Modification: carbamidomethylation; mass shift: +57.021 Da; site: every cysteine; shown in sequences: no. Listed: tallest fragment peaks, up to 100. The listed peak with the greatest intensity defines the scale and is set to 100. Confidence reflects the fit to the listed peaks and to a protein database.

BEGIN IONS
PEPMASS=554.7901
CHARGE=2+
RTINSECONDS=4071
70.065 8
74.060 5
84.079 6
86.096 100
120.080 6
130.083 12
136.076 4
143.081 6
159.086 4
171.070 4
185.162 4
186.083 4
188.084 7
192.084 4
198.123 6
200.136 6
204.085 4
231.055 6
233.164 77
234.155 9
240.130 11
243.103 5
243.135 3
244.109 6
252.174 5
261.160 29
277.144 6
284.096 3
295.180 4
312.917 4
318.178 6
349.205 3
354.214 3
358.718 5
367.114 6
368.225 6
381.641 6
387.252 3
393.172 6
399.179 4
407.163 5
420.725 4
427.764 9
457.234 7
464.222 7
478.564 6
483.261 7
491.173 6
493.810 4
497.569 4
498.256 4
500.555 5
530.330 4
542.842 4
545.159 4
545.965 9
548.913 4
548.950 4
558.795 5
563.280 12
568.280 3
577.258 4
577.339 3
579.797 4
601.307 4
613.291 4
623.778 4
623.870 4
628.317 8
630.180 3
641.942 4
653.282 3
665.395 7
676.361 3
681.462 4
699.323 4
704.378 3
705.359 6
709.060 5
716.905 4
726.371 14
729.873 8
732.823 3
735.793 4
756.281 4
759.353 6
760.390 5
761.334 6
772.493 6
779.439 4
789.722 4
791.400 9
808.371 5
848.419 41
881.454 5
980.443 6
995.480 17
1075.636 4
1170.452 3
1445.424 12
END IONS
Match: LFGDLVDMAK (confidence 99%)
Monoisotopic mass: 1107.5634 Da
Precursor error: +2.0 ppm
Backbone bonds with an ion: 7 of 9
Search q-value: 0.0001
Protein match: E2 ubiquitin-conjugating enzyme (L484_007261, W9RCE6)
Fragment annotation:
| m/z | ion |
|---|---|
| 464.222 | y4 |
| 563.280 | y5 +V |
| 676.361 | y6 +L |
| 791.400 | y7 +D |
| 848.419 | y8 +G |
| 995.480 | y9 +F |
| 498.256 | y9^2 |
| 261.160 | b2 +LF |
| 318.178 | b3 +G |
| 760.390 | b7 |
| 233.164 | a2 |
| 84.079 | imm(K-17) |
| 86.096 | imm(L/I) |
| 120.080 | imm(F) |

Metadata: The analysed material came from Morus alba. Experimental condition: material: suspension culture cells; extract: total protein, phenol extraction, tryptic digest. Digestion protease: trypsin. Instrument used: 6550 iFunnel Q-TOF LC/MS. Fragmentation used: CID.